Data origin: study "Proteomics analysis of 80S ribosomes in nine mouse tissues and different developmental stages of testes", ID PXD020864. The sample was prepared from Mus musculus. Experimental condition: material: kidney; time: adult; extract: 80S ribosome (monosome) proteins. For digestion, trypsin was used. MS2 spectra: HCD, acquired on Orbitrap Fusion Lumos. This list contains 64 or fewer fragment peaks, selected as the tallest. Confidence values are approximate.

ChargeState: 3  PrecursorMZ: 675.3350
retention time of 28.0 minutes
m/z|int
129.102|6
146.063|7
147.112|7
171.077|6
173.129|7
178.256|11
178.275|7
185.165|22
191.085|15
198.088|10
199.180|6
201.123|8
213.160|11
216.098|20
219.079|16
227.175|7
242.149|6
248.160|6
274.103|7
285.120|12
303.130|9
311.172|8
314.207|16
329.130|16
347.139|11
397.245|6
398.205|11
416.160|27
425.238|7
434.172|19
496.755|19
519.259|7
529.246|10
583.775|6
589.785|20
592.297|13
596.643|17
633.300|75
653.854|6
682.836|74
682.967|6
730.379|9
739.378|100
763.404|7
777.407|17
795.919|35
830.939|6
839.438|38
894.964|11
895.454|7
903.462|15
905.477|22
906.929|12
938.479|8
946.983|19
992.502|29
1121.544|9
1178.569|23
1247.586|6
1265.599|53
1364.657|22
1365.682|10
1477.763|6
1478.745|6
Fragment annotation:
- y1, 147.112
- y2, 248.160
- y5, 592.297
- y7, 777.407
- y9, 905.477
- y10, 992.502
- y10²⁺, 496.755
- y11, 1121.544
- y12, 1178.569
- y12²⁺, 589.785
- y13, 1265.599
- y13²⁺, 633.300
- y14, 1364.657
- y14²⁺, 682.836
- y15, 1477.763
- y15²⁺, 739.378
- y16²⁺, 795.919
- y17²⁺, 839.438
- y19²⁺, 946.983
- b2, 219.079
- b3, 347.139
- b4, 434.172
- b9, 903.462
- b13, 1247.586
- y1-H2O, 129.102
- y15-H2O²⁺, 730.379
- y18-NH3²⁺, 894.964
- y19-NH3²⁺, 938.479
- b3-H2O, 329.130
- b4-H2O, 416.160
- b5-H2O, 529.246
- a2, 191.085
- int. SI-CO, 173.129
- int. IV-CO, 185.165
- int. SQ-H2O, 198.088
- int. II-CO, 199.180
- int. SI, 201.123
- int. IV, 213.160
- int. SQ, 216.098
- int. II, 227.175
- int. SGE, 274.103
- int. SQS-H2O, 285.120
- int. SQS, 303.130
- int. SII, 314.207
Putative peptide: MSQSIIVSGESGAGKTENTK
Confidence in the match: firm
Chemical formula: C82H142N24O33S
Monoisotopic mass: 2022.9892 Da
Precursor error: -3.0 ppm
Cleavages seen: 15 of 19
Protein match: Unconventional myosin-VI (Myo6, Q64331)